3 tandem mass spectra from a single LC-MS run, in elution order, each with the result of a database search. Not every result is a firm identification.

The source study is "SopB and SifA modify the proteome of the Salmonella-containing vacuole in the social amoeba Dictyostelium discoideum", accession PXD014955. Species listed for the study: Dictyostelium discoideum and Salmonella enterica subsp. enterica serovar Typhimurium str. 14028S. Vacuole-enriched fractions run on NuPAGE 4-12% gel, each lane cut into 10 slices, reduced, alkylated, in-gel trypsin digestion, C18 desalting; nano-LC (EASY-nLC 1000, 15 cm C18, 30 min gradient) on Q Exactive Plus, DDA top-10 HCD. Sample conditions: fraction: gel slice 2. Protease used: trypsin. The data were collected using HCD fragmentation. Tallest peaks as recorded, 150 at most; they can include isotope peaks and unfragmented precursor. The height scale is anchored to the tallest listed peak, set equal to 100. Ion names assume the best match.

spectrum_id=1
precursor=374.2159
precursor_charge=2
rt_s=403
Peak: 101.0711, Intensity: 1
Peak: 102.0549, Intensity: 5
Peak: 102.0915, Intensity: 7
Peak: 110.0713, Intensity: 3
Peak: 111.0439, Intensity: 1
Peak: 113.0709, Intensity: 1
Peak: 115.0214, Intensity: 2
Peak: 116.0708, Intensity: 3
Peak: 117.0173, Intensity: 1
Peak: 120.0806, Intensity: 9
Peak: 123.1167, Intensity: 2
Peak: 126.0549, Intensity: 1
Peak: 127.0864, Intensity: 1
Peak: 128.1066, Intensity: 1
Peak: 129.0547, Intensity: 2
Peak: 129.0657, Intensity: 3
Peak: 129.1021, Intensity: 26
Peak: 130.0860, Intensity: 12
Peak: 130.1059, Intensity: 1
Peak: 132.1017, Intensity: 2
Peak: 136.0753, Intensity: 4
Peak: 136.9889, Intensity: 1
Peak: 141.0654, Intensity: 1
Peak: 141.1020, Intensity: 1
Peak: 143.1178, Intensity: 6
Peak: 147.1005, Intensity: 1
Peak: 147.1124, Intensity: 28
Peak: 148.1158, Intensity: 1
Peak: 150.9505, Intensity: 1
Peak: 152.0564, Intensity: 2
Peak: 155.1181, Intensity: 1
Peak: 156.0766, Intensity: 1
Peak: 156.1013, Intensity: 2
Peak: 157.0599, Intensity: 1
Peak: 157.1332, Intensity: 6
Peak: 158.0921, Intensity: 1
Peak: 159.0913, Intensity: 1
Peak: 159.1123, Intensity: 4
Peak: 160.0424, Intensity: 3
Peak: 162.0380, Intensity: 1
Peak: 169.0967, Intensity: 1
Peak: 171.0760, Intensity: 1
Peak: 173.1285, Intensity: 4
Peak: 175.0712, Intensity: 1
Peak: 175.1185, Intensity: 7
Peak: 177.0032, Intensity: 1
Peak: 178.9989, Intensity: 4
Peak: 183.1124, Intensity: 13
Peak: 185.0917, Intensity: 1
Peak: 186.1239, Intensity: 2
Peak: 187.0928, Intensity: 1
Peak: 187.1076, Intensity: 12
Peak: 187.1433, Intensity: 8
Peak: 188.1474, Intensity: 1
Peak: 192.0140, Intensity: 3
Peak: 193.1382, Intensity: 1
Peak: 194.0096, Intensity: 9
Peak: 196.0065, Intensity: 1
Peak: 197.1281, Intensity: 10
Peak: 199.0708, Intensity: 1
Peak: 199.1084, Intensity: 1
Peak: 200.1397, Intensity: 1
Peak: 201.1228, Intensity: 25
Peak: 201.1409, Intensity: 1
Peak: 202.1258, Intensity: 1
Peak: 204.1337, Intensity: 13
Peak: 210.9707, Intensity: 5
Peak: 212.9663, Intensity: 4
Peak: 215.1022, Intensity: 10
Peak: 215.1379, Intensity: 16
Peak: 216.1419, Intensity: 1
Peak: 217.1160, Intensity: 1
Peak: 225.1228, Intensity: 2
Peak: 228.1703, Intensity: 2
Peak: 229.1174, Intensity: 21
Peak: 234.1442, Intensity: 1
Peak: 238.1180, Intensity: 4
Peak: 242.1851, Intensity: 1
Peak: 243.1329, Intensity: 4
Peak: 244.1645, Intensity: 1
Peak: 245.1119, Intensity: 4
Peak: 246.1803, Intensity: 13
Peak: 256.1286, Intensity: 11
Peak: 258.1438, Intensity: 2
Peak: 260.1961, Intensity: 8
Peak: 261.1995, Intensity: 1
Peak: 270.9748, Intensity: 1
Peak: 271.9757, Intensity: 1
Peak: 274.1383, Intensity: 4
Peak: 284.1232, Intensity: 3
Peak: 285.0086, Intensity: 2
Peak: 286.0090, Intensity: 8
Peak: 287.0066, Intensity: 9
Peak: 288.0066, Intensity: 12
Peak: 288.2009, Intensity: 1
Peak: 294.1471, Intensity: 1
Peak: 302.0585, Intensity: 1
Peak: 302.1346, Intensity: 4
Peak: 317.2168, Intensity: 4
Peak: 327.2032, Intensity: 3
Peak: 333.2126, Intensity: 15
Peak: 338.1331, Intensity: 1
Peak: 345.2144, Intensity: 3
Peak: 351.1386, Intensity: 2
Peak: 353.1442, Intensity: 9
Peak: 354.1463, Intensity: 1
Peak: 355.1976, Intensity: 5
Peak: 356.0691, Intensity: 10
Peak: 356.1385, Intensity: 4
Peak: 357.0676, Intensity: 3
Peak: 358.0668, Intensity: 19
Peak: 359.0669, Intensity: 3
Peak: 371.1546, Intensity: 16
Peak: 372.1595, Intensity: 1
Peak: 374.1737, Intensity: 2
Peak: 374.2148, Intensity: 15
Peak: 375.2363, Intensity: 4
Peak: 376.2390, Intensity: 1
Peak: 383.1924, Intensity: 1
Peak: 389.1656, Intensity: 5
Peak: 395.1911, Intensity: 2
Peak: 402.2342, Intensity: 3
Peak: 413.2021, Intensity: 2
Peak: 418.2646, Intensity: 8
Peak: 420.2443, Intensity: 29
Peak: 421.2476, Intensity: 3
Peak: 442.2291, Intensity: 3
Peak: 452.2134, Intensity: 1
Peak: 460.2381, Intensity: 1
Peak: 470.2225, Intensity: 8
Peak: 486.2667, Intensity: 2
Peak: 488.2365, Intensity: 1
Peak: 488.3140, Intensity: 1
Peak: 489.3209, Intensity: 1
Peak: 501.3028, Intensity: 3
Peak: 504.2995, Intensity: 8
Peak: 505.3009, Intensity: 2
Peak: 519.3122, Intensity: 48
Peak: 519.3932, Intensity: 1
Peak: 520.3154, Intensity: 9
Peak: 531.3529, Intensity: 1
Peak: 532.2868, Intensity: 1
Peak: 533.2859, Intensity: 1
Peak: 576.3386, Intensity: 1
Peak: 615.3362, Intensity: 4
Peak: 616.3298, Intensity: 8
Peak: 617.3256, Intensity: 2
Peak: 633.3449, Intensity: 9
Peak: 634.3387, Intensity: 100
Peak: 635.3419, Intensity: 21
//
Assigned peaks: 147.11 y1 +K, 246.18 y2 +V, 333.21 y3 +S, 420.24 y4 +S, 519.31 y5 +V, 634.34 y6 +D, 229.12 b2 +ID, 129.10 y1-H2O, 130.09 y1-NH3, 228.17 y2-H2O, 402.23 y4-H2O, 501.30 y5-H2O, 616.33 y6-H2O, 201.12 a2, 374.21 precursor^2, 157.06 internal SS-H2O, 159.11 internal VS-CO, 169.10 internal VS-H2O, 175.07 internal SS, 187.11 internal VS, 215.10 internal DV, 256.13 internal VSS-H2O, 274.14 internal VSS, 284.12 internal DVS-H2O, 302.13 internal DVS, 389.17 internal DVSS, 130.11 y1-H2O M+1, 148.12 y1 M+1, 202.13 a2 M+1, 421.25 y4 M+1, 520.32 y5 M+1, 635.34 y6 M+1
Possible peptides:
  IDVSSVK [highly likely]
Modified residues: none
Elemental formula: C32H58N8O12
Theoretical neutral mass: 746.4174 Da
Bond coverage: 6 of 6

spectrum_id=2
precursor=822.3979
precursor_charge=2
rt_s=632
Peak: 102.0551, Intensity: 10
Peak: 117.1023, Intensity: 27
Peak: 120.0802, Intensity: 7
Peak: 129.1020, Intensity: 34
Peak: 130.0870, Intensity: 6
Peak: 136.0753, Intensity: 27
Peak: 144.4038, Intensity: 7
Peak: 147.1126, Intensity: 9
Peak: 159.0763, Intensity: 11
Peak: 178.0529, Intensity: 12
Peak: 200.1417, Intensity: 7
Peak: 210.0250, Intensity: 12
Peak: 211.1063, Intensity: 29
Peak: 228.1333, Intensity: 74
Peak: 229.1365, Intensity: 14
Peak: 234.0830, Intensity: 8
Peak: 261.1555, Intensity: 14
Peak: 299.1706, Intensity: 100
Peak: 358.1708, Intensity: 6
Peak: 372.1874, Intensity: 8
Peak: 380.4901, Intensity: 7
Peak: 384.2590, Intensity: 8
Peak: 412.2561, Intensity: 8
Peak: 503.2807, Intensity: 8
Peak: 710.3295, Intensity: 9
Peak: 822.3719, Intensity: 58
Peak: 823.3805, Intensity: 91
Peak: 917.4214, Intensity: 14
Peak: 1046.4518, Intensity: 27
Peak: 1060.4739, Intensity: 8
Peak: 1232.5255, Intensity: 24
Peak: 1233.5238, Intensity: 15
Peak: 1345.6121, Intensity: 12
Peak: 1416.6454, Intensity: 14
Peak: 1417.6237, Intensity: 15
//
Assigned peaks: no assignments
Possible peptides: none found

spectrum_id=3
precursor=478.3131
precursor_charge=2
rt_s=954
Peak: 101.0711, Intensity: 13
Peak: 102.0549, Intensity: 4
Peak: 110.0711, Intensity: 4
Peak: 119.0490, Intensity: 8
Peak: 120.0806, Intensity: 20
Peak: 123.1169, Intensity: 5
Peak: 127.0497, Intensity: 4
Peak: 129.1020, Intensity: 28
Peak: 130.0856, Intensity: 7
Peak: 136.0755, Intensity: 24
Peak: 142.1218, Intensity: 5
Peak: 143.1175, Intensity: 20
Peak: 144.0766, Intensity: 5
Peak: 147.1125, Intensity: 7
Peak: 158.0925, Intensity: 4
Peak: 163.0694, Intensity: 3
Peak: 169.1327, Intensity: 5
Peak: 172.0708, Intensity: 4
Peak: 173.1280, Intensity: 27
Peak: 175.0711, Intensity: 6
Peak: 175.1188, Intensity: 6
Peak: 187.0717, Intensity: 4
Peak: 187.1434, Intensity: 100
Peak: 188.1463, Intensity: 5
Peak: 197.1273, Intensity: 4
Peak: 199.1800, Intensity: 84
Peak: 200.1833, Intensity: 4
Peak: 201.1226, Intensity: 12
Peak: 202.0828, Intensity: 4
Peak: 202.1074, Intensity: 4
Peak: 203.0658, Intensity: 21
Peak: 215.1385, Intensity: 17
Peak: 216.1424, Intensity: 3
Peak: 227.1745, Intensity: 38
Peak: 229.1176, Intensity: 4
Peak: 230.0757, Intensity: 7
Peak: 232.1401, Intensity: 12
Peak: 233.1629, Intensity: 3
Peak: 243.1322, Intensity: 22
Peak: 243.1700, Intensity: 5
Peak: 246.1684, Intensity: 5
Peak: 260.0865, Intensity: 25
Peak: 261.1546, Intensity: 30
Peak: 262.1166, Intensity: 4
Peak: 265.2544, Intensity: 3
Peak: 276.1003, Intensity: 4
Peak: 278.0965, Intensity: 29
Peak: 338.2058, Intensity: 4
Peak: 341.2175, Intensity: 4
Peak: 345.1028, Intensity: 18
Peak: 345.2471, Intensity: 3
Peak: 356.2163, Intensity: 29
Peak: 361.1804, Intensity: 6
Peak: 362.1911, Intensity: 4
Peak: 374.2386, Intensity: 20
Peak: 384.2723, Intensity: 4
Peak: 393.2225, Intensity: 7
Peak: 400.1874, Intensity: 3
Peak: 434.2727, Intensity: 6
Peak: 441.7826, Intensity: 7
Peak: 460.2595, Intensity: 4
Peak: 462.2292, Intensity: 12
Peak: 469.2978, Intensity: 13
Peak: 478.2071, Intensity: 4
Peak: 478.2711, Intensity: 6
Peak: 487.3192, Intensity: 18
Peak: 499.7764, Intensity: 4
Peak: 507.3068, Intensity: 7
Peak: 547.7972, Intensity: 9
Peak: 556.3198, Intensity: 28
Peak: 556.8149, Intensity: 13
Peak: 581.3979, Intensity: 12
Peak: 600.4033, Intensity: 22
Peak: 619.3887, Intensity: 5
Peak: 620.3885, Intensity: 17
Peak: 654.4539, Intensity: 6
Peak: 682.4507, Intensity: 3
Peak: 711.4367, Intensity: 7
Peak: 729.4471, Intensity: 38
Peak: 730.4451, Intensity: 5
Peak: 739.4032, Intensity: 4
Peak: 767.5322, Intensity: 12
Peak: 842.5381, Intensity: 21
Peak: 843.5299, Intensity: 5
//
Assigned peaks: 147.11 y1 +K, 261.15 y2 +N, 374.24 y3 +L, 487.32 y4 +L, 600.40 y5 +I, 729.45 y6 +E, 842.54 y7 +L, 227.17 b2 +IL, 356.22 b3 +E, 469.30 b4 +I, 129.10 y1-H2O, 130.09 y1-NH3, 711.44 y6-H2O, 338.21 b3-H2O, 199.18 a2, 341.22 internal LLN, 102.05 imm(E), 200.18 a2 M+1, 730.45 y6 M+1
Possible peptides:
  ILEILLNK [almost certain]
Modified residues: none
Elemental formula: C45H82N10O12
Theoretical neutral mass: 954.6114 Da
Bond coverage: 7 of 7